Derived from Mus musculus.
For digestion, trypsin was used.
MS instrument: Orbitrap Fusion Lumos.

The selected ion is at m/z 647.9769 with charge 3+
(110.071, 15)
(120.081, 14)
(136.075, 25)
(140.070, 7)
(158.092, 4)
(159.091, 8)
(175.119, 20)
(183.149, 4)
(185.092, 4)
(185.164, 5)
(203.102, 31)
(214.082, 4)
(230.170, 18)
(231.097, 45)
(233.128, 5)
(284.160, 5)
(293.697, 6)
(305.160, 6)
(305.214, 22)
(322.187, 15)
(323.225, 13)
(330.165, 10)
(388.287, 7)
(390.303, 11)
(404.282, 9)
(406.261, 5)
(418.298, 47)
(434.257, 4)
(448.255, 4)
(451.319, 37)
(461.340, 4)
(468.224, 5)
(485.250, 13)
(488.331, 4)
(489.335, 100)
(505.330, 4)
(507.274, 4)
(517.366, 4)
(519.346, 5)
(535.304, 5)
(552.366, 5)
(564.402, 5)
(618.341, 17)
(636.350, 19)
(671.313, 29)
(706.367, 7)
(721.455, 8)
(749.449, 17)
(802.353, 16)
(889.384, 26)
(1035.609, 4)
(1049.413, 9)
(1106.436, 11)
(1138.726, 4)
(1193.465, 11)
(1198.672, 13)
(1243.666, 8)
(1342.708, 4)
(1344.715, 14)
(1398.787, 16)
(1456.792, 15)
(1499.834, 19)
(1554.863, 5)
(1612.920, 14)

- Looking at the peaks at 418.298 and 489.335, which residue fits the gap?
  The gap equals 71.037 and corresponds to alanine (A), which has a residue mass of 71.037.

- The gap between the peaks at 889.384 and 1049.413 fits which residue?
  Spacing 160.029 -> cysteine (C) with carbamidomethylation, residue mass 160.031.

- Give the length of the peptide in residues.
  14 residues.

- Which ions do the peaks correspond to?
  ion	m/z
y(1)	175.119
y(2)	322.187
y(3)	485.250
y(5)	671.313
y(6)	802.353
y(7)	889.384
y(8)	1049.413
y(9)	1106.436
y(10)	1193.465
b(1)	418.298
b(2)	489.335
b(4)	749.449
y(1)-NH3	158.092
y(2)-NH3	305.160
y(3)-NH3	468.224
a(1)	390.303
a(2)	461.340
a(4)	721.455
immonium F	120.081
immonium Y	136.075
tag ion	305.214

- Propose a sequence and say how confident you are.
  (+304.21)-LAPYSGC(+57.02)SMGEYFR
Probability: 99%

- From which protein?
  ATP synthase F(1) complex subunit alpha, mitochondrial (Atp5f1a, Q03265), residues 288 to 301.

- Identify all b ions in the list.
  b1, b2 and b4.

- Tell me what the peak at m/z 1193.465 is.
  Assignment for m/z 1193.465: y(10), i.e. the last 10 residues (SGCSMGEYFR), charge 1+.